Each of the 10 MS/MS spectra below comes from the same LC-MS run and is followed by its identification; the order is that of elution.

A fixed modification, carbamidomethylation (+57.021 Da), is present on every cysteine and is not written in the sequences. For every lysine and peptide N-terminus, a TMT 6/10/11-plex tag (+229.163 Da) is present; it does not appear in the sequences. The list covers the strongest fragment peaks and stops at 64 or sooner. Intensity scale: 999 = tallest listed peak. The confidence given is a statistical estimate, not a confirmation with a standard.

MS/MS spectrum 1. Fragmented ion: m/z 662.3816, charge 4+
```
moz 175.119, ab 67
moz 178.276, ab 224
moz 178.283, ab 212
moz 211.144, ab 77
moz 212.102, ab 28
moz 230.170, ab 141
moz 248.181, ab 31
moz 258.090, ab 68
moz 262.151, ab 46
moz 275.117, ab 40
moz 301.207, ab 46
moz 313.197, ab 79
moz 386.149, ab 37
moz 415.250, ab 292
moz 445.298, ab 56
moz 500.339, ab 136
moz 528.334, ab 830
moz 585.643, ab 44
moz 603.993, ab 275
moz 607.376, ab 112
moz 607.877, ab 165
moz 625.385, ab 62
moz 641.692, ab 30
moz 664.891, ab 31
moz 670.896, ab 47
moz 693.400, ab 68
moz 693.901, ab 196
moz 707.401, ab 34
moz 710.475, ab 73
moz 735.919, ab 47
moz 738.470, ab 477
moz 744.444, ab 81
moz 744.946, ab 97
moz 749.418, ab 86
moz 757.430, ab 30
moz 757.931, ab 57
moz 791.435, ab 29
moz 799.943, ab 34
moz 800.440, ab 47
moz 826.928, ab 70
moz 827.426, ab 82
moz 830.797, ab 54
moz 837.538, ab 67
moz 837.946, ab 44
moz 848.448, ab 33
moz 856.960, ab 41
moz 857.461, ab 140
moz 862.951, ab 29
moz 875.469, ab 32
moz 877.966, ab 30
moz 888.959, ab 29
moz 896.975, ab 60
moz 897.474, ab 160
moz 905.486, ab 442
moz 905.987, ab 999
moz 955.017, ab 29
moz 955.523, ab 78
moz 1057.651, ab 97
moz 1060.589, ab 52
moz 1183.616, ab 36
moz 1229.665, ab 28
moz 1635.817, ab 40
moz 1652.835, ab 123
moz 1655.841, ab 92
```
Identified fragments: y1+ 175.119, y6++ 670.896, y8++ 799.943, y9++ 856.960, y10++ 905.486, y10+++ 603.993, y11++ 955.017, b1+ 301.207, b2+ 415.250, b3+ 528.334, b4+ 625.385, b5+ 738.470, b6+ 837.538, y9-NH3++ 848.448, y10-NH3++ 896.975, b4-H2O+ 607.376, a3+ 500.339, a5+ 710.475, int. IP 211.144, int. PN 212.102, whole tag 230.170, y8++ isotope 800.440
Suggested sequence: ANIPLVPNEECQKKYR
Assignment confidence: 99%

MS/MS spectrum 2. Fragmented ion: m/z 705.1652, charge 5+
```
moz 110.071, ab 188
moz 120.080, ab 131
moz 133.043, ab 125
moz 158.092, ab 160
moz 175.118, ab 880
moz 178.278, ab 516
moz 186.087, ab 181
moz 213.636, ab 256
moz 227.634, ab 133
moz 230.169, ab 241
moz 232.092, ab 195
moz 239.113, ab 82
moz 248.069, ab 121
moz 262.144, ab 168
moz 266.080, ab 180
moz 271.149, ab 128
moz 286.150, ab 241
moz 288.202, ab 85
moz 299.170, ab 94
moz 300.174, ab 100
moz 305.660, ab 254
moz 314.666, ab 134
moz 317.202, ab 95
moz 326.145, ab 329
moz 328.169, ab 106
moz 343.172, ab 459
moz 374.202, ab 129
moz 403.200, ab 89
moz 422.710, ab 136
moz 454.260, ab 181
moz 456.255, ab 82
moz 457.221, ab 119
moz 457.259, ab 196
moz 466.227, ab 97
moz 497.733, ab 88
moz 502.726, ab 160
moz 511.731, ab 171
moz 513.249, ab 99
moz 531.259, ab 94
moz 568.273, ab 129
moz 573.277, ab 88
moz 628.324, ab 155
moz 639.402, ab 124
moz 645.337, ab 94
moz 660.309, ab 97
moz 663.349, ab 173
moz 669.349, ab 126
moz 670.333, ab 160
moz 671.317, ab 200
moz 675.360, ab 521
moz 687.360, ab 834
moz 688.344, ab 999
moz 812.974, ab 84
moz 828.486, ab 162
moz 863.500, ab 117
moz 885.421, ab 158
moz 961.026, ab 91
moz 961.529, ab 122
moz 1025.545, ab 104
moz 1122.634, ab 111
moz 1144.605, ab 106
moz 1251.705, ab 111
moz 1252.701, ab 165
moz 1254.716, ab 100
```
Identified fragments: y2+ 266.080, y14++ 961.026, y15++ 1025.545, y17++ 1144.605, b1+ 317.202, b2+ 454.260, b2++ 227.634, b3++ 271.149, b4+ 628.324, b4++ 314.666, b7++ 511.731, b8++ 568.273, y2-H2O+ 248.069, b3-H2O++ 262.144, b4-H2O++ 305.660, b6-H2O++ 422.710, b7-H2O++ 502.726, imm H 110.071, imm F 120.080, imm C(cam) 133.043, whole tag 230.169, y14++ isotope 961.529
Suggested sequence: SHSSFSCLVTHEGSTVEKKVAPAECS
Assignment confidence: 90%

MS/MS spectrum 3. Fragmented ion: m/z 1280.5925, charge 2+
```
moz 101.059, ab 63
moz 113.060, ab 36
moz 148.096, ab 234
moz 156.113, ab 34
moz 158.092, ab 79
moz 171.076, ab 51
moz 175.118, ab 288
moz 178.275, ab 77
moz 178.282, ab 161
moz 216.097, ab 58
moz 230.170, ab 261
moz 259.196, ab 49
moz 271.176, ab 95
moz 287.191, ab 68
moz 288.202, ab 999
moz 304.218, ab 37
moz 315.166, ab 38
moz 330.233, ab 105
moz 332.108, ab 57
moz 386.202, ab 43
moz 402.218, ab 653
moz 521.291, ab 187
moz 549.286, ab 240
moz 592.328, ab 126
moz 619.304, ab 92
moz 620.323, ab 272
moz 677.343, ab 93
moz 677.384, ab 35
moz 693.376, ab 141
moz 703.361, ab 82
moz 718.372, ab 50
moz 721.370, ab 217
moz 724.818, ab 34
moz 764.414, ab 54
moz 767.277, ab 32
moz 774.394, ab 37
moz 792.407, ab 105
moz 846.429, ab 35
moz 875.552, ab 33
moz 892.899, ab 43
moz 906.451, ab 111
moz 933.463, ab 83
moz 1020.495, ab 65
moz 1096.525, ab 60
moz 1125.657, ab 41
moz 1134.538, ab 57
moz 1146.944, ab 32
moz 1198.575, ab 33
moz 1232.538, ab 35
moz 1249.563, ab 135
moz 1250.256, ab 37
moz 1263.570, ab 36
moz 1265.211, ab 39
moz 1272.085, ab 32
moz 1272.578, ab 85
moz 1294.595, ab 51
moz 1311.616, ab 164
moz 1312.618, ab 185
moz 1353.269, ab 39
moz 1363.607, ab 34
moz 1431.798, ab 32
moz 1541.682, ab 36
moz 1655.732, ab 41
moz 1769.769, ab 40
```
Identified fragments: y1+ 175.118, y2+ 288.202, y5+ 619.304, y6+ 718.372, y7+ 846.429, y8+ 933.463, y9+ 1096.525, y11+ 1311.616, b1+ 287.191, b2+ 402.218, b3+ 549.286, b4+ 620.323, b5+ 721.370, b6+ 792.407, b7+ 906.451, b8+ 1020.495, b9+ 1134.538, b10+ 1249.563, b11+ 1363.607, y1-NH3+ 158.092, y2-NH3+ 271.176, y3-NH3+ 386.202, y11-NH3+ 1294.595, b5-H2O+ 703.361, b6-H2O+ 774.394, b10-NH3+ 1232.538, a1+ 259.196, a3+ 521.291, a4+ 592.328, a5+ 693.376, a6+ 764.414, precursor-NH3++ 1272.085, int. NT 216.097, int. SQV 315.166, int. SED 332.108, whole tag 230.170, precursor-NH3++ isotope 1272.578, y11+ isotope 1312.618
Suggested sequence: GDFATANNNDNTYSQVSEDLR
Assignment confidence: 99%

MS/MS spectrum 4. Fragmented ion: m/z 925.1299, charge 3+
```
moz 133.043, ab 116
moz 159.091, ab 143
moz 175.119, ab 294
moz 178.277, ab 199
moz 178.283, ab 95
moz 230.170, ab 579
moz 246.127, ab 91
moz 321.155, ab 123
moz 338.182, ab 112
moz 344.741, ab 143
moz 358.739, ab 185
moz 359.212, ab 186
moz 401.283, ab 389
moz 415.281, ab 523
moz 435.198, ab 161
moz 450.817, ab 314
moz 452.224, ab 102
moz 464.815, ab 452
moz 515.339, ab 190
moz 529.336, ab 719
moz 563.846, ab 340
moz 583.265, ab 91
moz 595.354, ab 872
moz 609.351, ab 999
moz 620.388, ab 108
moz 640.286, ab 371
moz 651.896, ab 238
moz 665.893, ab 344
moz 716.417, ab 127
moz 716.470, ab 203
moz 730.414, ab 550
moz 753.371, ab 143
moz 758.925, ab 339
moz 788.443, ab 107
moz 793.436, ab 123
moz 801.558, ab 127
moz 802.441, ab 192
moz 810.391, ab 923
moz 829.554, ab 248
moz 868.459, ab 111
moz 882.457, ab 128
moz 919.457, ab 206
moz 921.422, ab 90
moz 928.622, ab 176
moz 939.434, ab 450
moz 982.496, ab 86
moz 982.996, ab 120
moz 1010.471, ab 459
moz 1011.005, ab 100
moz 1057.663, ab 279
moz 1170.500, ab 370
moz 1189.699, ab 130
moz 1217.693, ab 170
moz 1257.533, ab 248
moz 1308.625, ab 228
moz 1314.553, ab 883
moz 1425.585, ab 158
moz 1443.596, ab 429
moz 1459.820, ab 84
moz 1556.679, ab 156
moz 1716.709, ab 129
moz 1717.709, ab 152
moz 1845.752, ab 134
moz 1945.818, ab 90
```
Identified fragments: y1+ 175.119, y2+ 338.182, y3+ 452.224, y4+ 583.265, y5+ 640.286, y6+ 753.371, y7+ 810.391, y8+ 939.434, y9+ 1010.471, y10+ 1170.500, y11+ 1257.533, y12+ 1314.553, y13+ 1443.596, y14+ 1556.679, y15+ 1716.709, y16+ 1845.752, b1+ 359.212, b2+ 716.470, b2++ 358.739, b3+ 829.554, b3++ 415.281, b4+ 928.622, b4++ 464.815, b5+ 1057.663, b5++ 529.336, b6+ 1217.693, b6++ 609.351, b7++ 665.893, b8+ 1459.820, b8++ 730.414, b9++ 758.925, b10++ 802.441, b11++ 882.457, b13++ 982.496, b14++ 1011.005, y2-NH3+ 321.155, y3-NH3+ 435.198, y8-H2O+ 921.422, y13-H2O+ 1425.585, b10-H2O++ 793.436, a3+ 801.558, a6+ 1189.699, precursor-NH3+++ 919.457, imm C(cam) 133.043, whole tag 230.170, b13++ isotope 982.996, y15+ isotope 1717.709
Suggested sequence: EKLVECLEGSCAEGLGMNYR
Assignment confidence: 99%

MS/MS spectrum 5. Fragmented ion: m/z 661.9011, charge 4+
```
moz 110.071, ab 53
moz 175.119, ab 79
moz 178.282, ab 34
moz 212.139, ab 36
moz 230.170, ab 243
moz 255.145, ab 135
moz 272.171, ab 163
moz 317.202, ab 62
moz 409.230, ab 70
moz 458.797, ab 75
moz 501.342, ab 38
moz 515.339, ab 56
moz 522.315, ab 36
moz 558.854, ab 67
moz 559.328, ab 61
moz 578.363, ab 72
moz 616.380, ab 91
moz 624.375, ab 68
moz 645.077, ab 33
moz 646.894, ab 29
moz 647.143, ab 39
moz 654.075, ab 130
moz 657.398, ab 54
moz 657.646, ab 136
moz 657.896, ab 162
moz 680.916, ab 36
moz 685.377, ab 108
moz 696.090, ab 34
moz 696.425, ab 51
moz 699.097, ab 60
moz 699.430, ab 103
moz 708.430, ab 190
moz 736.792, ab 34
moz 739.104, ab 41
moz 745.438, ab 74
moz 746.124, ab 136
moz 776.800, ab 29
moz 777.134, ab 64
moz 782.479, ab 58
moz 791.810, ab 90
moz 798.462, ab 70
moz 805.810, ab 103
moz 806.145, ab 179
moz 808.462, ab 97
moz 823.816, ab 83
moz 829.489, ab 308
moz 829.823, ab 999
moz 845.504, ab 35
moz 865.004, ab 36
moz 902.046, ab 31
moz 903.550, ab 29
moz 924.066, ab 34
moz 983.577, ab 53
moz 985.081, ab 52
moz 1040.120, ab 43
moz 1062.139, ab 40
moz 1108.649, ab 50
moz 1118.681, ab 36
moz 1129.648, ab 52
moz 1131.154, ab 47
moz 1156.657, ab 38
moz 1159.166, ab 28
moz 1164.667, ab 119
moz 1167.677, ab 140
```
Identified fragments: y1+ 175.119, y2+ 272.171, y3+ 409.230, y4+ 522.315, y5+ 685.377, y6+ 798.462, y7++ 578.363, y9++ 699.430, y11++ 808.462, y12++ 865.004, y13+++ 696.090, y14+++ 739.104, y15+++ 776.800, b1+ 317.202, b3+ 559.328, b4++ 458.797, b5++ 515.339, b6++ 558.854, b7++ 624.375, b8++ 680.916, b9++ 745.438, b10++ 924.066, b10+++ 616.380, b11+++ 654.075, b12++ 1062.139, b12+++ 708.430, b13++ 1118.681, b13+++ 746.124, b14+++ 791.810, y2-NH3+ 255.145, precursor-H2O++++ 657.398, precursor-NH3++++ 657.646, imm H 110.071, whole tag 230.170, precursor-NH3++++ isotope 657.896, y13+++ isotope 696.425, y15+++ isotope 777.134
Suggested sequence: SIEKISMLEKIYIHPR
Assignment confidence: 99%

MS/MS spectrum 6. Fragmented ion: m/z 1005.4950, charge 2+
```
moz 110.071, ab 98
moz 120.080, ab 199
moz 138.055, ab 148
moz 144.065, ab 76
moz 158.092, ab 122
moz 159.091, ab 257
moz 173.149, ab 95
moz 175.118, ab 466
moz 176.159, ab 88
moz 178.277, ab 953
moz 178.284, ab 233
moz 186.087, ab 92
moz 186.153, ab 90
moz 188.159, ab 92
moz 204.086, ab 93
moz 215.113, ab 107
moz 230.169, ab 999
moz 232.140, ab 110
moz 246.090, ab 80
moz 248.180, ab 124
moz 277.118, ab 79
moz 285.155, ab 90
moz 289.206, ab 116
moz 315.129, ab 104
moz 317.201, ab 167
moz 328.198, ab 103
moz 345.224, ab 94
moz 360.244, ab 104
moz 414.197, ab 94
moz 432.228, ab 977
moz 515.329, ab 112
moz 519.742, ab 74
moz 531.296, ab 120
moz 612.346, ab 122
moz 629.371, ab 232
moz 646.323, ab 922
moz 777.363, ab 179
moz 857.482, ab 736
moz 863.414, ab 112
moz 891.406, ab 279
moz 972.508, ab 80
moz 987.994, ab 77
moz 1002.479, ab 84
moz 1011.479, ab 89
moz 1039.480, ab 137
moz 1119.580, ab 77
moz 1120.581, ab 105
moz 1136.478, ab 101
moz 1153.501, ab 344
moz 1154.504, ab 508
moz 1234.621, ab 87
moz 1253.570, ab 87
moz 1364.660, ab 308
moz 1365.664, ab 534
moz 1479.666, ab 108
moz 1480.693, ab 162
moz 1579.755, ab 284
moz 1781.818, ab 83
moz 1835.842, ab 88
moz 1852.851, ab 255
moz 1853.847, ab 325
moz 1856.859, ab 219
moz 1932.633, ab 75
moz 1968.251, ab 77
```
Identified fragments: y1+ 175.118, y2+ 232.140, y3+ 345.224, y5+ 515.329, y6+ 629.371, y8+ 857.482, y9+ 972.508, y10+ 1119.580, y12+ 1364.660, b1+ 317.201, b2+ 432.228, b3+ 531.296, b4+ 646.323, b5+ 777.363, b6+ 891.406, b8+ 1153.501, y1-NH3+ 158.092, y2-NH3+ 215.113, y3-NH3+ 328.198, y6-NH3+ 612.346, b8-NH3+ 1136.478, a1+ 289.206, a6+ 863.414, int. NA 186.087, int. MN 246.090, int. NAV 285.155, int. ENA 315.129, int. VENA 414.197, imm F 120.080, whole tag 230.169, y10+ isotope 1120.581
Suggested sequence: SDVDMNFDVENAVLGR
Assignment confidence: 99%

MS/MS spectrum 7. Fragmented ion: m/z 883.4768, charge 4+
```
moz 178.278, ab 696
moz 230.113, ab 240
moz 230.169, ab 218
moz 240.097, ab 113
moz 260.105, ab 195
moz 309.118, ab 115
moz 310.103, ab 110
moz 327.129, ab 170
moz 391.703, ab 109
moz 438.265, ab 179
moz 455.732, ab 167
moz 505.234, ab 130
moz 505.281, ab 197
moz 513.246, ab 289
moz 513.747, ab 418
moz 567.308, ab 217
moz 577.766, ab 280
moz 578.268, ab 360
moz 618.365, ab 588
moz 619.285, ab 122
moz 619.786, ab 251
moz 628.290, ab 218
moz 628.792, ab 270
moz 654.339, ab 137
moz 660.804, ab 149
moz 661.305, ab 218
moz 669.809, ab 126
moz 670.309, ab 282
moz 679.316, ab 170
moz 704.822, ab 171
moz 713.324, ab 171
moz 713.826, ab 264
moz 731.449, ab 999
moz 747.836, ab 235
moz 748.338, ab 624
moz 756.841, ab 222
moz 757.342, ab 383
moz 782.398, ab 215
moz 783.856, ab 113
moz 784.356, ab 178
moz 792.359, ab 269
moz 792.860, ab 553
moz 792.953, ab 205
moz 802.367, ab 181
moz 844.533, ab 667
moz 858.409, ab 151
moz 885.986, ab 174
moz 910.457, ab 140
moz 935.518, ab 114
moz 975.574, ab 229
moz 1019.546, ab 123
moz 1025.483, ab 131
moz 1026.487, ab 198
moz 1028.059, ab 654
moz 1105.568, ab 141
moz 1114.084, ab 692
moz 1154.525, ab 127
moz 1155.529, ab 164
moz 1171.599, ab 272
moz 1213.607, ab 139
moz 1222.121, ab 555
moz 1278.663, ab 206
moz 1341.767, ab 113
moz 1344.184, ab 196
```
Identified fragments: y9+ 1341.767, y11++ 792.953, y13++ 885.986, y14++ 935.518, y16++ 1028.059, y18++ 1114.084, y19++ 1171.599, y20++ 1222.121, y21++ 1278.663, y22++ 1344.184, b3+ 505.281, b4+ 618.365, b5+ 731.449, b6+ 844.533, b7+ 975.574, y16-NH3++ 1019.546, y18-NH3++ 1105.568, y20-NH3++ 1213.607, whole tag 230.169
Suggested sequence: STSIIIMLTDGDANVGESRPEKIQENVR
Assignment confidence: 90%

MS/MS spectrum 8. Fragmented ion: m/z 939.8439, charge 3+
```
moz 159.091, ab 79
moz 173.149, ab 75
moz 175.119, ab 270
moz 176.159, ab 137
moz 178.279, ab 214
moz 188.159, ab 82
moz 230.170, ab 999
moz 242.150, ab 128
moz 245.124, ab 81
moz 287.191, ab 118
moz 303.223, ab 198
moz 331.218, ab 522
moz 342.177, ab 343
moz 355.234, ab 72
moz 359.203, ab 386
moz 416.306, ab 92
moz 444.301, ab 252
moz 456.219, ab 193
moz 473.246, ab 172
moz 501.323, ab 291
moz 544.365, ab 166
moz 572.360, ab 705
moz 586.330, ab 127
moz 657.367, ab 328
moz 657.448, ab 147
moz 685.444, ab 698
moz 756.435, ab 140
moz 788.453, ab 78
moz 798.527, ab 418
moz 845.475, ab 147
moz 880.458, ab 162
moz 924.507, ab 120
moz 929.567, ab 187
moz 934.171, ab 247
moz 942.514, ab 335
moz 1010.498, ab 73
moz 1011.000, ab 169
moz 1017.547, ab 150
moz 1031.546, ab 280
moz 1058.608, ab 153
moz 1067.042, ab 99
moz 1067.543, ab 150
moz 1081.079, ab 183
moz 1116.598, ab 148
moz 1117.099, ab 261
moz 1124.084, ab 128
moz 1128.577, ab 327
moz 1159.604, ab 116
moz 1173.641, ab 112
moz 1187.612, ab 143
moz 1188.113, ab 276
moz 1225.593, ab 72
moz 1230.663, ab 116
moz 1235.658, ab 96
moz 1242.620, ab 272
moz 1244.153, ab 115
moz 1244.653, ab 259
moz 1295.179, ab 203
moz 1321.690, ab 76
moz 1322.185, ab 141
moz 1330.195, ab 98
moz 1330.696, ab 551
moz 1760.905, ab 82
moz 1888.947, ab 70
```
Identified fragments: y1+ 175.119, y3+ 359.203, y4+ 473.246, y5+ 586.330, y6+ 657.367, y7+ 756.435, y8+ 942.514, y10+ 1128.577, y11+ 1242.620, y13++ 880.458, y14+ 1888.947, y15++ 1010.498, y16++ 1067.042, y19++ 1187.612, y20++ 1244.153, b1+ 331.218, b2+ 444.301, b3+ 501.323, b4+ 572.360, b5+ 685.444, b6+ 798.527, b7+ 929.567, b8+ 1058.608, b10++ 788.453, b11++ 845.475, b14++ 1031.546, b15++ 1081.079, b16++ 1116.598, y2-NH3+ 245.124, y3-NH3+ 342.177, y4-NH3+ 456.219, y8-H2O+ 924.507, y11-NH3+ 1225.593, a1+ 303.223, a2+ 416.306, a4+ 544.365, a5+ 657.448, precursor-NH3+++ 934.171, int. LGA 242.150, int. LGAI 355.234, imm W 159.091, whole tag 230.170, y15++ isotope 1011.000, y16++ isotope 1067.543, b16++ isotope 1117.099, y19++ isotope 1188.113, y20++ isotope 1244.653
Suggested sequence: TLGAIIMECKNGEWVALNPSR
Assignment confidence: 99%

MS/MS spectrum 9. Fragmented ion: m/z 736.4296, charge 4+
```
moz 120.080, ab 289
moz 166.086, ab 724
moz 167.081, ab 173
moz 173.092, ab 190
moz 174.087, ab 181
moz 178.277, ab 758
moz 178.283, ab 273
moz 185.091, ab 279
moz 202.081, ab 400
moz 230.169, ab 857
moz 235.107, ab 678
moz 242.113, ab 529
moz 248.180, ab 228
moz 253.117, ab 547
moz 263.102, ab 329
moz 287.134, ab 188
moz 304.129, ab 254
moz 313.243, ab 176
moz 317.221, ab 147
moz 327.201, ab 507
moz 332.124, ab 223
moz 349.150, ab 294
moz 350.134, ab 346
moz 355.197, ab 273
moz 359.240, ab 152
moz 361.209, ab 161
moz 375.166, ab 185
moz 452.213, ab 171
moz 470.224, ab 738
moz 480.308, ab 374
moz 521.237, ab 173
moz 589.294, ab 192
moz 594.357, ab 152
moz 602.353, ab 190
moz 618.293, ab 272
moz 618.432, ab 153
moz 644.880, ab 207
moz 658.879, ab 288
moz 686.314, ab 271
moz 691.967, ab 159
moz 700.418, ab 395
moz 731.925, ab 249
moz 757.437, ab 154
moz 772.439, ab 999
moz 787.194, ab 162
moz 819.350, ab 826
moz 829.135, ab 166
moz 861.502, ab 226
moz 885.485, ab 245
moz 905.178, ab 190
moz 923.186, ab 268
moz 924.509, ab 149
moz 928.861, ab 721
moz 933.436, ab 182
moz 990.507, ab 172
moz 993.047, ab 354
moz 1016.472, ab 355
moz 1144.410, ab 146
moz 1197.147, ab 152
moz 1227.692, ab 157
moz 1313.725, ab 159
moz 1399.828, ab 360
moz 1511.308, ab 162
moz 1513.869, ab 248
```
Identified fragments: y3+ 359.240, y10+ 1399.828, y10++ 700.418, y11+ 1513.869, y11++ 757.437, y18+++ 861.502, b1+ 361.209, b3+ 602.353, b4++ 480.308, b6++ 594.357, b7++ 658.879, b9++ 772.439, b11++ 885.485, b15+++ 829.135, precursor-H2O++++ 731.925, whole tag 230.169
Suggested sequence: MQLKPMEINPEMLNKVLAR
Assignment confidence: 99%

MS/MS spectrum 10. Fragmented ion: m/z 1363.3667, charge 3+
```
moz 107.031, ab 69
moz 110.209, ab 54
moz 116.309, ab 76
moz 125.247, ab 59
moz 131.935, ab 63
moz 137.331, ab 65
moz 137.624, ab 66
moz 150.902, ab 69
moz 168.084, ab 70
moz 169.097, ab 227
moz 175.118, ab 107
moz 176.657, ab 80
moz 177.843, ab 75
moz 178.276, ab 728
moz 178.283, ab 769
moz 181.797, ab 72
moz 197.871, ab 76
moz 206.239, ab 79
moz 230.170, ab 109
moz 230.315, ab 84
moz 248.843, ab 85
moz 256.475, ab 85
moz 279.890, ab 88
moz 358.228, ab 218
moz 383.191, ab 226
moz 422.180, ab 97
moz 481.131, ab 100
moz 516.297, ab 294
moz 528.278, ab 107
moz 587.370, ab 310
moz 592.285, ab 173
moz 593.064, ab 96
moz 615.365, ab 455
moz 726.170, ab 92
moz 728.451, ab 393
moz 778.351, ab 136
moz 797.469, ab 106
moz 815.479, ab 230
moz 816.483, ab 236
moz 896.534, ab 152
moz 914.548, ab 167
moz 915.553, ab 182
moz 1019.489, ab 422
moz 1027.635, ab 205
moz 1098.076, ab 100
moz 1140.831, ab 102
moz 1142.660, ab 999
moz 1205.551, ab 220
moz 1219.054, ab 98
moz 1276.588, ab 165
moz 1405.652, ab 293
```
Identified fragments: y1+ 175.118, y3+ 422.180, y5+ 592.285, y7+ 778.351, y9+ 1019.489, y11+ 1205.551, y12+ 1276.588, b1+ 358.228, b3+ 516.297, b4+ 615.365, b5+ 728.451, b6+ 815.479, b7+ 914.548, b8+ 1027.635, b9+ 1142.660, b6-H2O+ 797.469, b7-H2O+ 896.534, a4+ 587.370, int. AP 169.097, int. LDPG 383.191, whole tag 230.170, b6+ isotope 816.483, b7+ isotope 915.553
Suggested sequence: QTGVISVLDPGLDQQSAPAYTLTVQAADLQGEGLSCR
Assignment confidence: 90%

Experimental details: The study covers Canis lupus familiaris and Angiostrongylus vasorum. The sample: material: plasma (citrate); health: healthy; tmt channels: Angiostrongylus vasorum ESP-treated and PBS control, 5 dogs each; extract: post-polymer N-terminal peptides (TAILS). Digestion was done with trypsin. Spectra from Orbitrap Fusion Lumos, fragmentation method HCD.